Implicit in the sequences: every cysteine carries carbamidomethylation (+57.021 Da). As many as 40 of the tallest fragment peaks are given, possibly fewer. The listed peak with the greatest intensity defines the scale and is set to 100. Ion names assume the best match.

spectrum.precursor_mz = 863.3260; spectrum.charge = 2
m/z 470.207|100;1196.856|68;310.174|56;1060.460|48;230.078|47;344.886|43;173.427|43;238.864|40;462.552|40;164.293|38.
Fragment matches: b2 230.078 | y2 310.174 | y3 470.207 | y8 1060.460
Likeliest peptide: NDDSSM[+15.9949]NNNTFCYK
Match confidence: probable, 90%
Theoretical neutral mass: 1724.6406 Da | Cleavages seen: 4 of 13 | Neutral mass: 1724.637 Da

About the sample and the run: Sample details: organism: Plasmodium falciparum. Protein digestion was performed with trypsin. The fragments were produced by HCD.